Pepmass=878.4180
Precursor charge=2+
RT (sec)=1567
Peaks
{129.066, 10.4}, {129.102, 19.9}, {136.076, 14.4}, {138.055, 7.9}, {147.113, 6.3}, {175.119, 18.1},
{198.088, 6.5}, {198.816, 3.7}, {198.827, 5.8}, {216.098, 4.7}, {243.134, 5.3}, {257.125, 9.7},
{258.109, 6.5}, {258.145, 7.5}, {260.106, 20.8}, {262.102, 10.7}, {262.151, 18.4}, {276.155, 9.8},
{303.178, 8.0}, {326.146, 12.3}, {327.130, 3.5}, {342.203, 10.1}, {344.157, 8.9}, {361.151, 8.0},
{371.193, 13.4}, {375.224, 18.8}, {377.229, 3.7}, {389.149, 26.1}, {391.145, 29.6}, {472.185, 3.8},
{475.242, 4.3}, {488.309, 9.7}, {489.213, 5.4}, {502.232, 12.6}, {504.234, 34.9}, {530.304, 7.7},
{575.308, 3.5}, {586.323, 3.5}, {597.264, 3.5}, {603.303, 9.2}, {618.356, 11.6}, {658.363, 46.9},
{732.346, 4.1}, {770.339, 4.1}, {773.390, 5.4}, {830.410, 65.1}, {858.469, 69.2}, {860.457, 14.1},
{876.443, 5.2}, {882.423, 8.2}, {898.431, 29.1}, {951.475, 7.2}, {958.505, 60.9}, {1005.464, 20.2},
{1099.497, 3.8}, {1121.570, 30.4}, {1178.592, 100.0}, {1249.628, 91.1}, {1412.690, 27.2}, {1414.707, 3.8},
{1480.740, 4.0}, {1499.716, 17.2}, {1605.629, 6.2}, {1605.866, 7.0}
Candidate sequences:
* GAQSYAGYKGDQNIQR 90%
Modifications: none | Precursor mass error: -6.9 ppm | Intensity explained: 52% | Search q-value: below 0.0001 | Protein: Putative sj-Ts1 (G4VLL6) | Residues: 30-45 | Protein's organism: Schistosoma mansoni | Neutral mass: 1754.821 Da
Ions assigned: b2 at 129.066, immonium Y at 136.076, y1 at 175.119, int QS-H2O at 198.088, int QS at 216.098, b3 at 257.125, y2 at 303.178, b4-H2O at 326.146, b4-NH3 at 327.130, b4 at 344.157, b5-H2O at 489.213, y4 at 530.304, y5 at 658.363, y6 at 773.390, y7 at 830.410, y8 at 958.505, y9 at 1121.570, y10 at 1178.592, y11 at 1249.628, y12 at 1412.690, y13 at 1499.716

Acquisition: Source species: Schistosoma mansoni. The study maps the proteins of the esophagus and gut of adult Schistosoma mansoni to find vaccine candidates targeted by protective immunity. Dissected esophageal fragments and male heads were compared by shotgun proteomics with the posterior third of the male body, used as a reference proteome for relative quantification. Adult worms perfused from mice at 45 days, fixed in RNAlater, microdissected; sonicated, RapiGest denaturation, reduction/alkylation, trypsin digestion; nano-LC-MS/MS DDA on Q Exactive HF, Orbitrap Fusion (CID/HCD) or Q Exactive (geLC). Recorded for this sample: material: esophageal fragment; time: adult, 45 days after mouse infection. The protein sample was treated with trypsin for digestion.